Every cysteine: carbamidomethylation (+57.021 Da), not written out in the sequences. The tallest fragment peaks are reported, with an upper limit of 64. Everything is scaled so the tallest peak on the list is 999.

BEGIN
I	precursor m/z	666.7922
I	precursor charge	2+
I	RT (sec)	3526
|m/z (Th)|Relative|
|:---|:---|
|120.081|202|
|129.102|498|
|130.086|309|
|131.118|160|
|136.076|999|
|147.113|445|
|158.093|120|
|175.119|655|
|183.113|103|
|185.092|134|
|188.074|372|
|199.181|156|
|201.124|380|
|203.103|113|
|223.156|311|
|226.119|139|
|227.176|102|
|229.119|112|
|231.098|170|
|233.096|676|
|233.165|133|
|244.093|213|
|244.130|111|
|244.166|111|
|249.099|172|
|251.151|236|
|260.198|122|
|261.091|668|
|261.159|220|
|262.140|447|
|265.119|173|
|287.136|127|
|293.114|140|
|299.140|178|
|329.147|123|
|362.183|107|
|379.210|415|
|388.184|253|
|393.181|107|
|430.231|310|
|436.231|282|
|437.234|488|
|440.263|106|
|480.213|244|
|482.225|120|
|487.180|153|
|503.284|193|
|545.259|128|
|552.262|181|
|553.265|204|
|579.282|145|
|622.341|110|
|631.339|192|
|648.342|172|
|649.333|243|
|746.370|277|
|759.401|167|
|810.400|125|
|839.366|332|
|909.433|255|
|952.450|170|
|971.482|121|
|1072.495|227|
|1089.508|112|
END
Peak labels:
147.113: y1
260.198: y2
503.284: y4
746.370: y6
909.433: y7
1072.495: y8
261.091: b2
129.102: y1-18
130.086: y1-17
233.096: a2
487.180: NENE internal
136.076: imm. Y
Ranking:
1. MEYYNENEIK [confident, 99%]
Elemental formula: C58H85N13O21S | Monoisotopic mass: 1331.5704 Da | Precursor error: -0.4 ppm | Bond coverage: 6 of 9 | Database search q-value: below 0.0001 | Protein: Holliday junction branch migration complex subunit RuvB (ruvB, Q8RE97) | Taxon: Fusobacterium nucleatum | Observed mass: 1331.570 Da | Order taken from the database: M1-E2, N5-E6, N7-E8
Probable co-eluting peptide: IQHIMEVSMDK/2 at m/z 665.83, with y2 262.140, b3 379.210, y3 393.181, y4 480.213, y5 579.282, y7 839.366, y8 952.450, y9 1089.508

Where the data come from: Species of origin: Fusobacterium nucleatum subsp. nucleatum ATCC 23726. Sample conditions: strain: ATCC 23726; material: cells; genome: NZ_CP028109.1. Digest: trypsin. MS instrument: Orbitrap Fusion | fragmentation: HCD.